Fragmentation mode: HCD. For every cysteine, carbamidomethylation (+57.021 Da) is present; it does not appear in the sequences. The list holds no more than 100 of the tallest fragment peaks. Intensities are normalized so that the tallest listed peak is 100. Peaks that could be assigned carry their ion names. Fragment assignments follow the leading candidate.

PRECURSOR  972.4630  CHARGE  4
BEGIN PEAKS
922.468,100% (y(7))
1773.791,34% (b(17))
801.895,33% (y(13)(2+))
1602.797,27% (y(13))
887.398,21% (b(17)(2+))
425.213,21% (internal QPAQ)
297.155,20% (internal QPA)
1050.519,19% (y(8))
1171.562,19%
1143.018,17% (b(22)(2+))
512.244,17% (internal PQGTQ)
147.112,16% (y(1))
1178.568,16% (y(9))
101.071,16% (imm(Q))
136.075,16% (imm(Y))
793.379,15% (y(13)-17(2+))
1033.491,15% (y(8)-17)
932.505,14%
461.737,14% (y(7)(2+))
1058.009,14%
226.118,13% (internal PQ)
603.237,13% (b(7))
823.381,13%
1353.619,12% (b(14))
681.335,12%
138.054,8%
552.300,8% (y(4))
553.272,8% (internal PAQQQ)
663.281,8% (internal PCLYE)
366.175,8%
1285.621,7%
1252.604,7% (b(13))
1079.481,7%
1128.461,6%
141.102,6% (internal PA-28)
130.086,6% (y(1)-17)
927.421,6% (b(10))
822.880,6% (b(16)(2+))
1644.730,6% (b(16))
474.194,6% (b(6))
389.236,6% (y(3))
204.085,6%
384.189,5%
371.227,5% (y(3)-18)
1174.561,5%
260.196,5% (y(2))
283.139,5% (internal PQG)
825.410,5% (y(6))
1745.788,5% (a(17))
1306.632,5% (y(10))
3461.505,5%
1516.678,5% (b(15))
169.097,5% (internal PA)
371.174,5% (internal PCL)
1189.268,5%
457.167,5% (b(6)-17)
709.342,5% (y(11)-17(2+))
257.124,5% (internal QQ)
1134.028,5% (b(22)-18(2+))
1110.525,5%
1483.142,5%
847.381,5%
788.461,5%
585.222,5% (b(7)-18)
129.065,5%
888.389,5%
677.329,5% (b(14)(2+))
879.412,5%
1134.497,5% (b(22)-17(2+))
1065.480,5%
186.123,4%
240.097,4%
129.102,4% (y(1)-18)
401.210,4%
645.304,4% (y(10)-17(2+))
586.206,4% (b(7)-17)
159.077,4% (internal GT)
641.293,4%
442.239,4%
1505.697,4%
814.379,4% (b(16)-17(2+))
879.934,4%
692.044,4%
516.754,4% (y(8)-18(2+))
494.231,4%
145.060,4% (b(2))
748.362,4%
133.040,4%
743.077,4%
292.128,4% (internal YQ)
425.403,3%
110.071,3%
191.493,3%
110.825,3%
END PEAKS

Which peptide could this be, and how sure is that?
SGGSNAEPARPDITYQEPQGTQPAQQQQPCLYEIK
Conf.: 0.99

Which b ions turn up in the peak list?
b2, b6, b7, b10, b13, b14, b15, b16, b17 and b22.

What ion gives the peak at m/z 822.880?
Ion: b(16)(2+). m/z: 822.880. Corresponds to the first 16 residues (SGGSNAEPARPDITYQ), charge 2+.